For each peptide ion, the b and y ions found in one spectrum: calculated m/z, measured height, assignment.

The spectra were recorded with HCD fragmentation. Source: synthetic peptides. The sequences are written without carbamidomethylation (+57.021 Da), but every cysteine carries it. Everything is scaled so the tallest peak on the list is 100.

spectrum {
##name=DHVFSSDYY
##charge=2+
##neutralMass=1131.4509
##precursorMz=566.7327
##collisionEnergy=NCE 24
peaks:
182.081 | 90% <y1>
253.093 | 6% <b2>
345.145 | 19% <y2>
352.162 | 14% <b3>
394.664 | 3% <b7^2>
460.171 | 1% <y3>
476.196 | 2% <b8^2>
499.230 | 10% <b4>
547.203 | 1% <y4>
586.262 | 8% <b5>
634.235 | 1% <y5>
673.294 | 4% <b6>
788.321 | 100% <b7>
951.384 | 92% <b8>
}

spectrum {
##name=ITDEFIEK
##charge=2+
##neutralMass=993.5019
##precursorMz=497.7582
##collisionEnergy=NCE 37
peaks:
147.113 | 56% <y1>
215.139 | 43% <b2>
276.155 | 100% <y2>
330.166 | 5% <b3>
389.239 | 81% <y3>
459.209 | 9% <b4>
536.308 | 48% <y4>
606.277 | 16% <b5>
665.350 | 33% <y5>
780.377 | 43% <y6>
881.425 | 58% <y7>
}

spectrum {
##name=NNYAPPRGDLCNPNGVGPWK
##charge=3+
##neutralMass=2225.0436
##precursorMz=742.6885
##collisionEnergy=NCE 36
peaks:
147.113 | 17% <y1>
229.093 | 100% <b2>
333.192 | 16% <y2>
392.156 | 58% <b3>
427.730 | 8% <y8^2>
430.245 | 32% <y3>
487.266 | 86% <y4>
586.335 | 4% <y5>
643.356 | 30% <y6>
757.399 | 10% <y7>
785.383 | 3% <y14^2>
833.910 | 4% <y15^2>
854.452 | 36% <y8>
882.436 | 66% <y16^2>
917.954 | 26% <y17^2>
968.495 | 10% <y9>
999.486 | 14% <y18^2>
1128.526 | 3% <y10>
1241.609 | 4% <y11>
}

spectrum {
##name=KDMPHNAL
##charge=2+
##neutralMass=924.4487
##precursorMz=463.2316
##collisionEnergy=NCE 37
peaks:
132.102 | 28% <y1>
203.139 | 21% <y2>
244.129 | 21% <b2>
305.144 | 100% <b5^2>
317.182 | 8% <y3>
362.166 | 69% <b6^2>
375.170 | 39% <b3>
397.684 | 6% <b7^2>
454.241 | 45% <y4>
472.222 | 30% <b4>
551.294 | 47% <y5>
609.281 | 63% <b5>
682.334 | 7% <y6>
723.324 | 4% <b6>
797.361 | 9% <y7>
}

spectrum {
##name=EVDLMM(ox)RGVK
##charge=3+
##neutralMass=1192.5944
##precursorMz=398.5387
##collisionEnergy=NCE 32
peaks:
147.113 | 100% <y1>
229.118 | 57% <b2>
230.156 | 6% <y4^2>
303.203 | 12% <y3>
303.673 | 23% <y5^2>
369.193 | 96% <y6^2>
425.736 | 74% <y7^2>
459.304 | 18% <y4>
483.249 | 84% <y8^2>
524.252 | 22% <b9^2>
532.783 | 4% <y9^2>
606.339 | 40% <y5>
737.380 | 52% <y6>
}

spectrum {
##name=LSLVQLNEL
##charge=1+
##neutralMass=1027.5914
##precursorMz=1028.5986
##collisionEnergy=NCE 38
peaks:
201.123 | 100% <b2>
261.145 | 3% <y2>
314.207 | 64% <b3>
375.187 | 10% <y3>
413.276 | 29% <b4>
541.334 | 14% <b5>
}

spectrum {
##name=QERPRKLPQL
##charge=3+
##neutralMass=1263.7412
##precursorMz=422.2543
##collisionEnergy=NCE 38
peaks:
132.102 | 35% <y1>
258.108 | 3% <b2>
260.160 | 1% <y2>
334.185 | 35% <b5^2>
357.213 | 4% <y3>
398.233 | 100% <b6^2>
414.210 | 12% <b3>
454.775 | 41% <b7^2>
503.301 | 37% <b8^2>
511.262 | 3% <b4>
567.331 | 27% <b9^2>
667.363 | 15% <b5>
}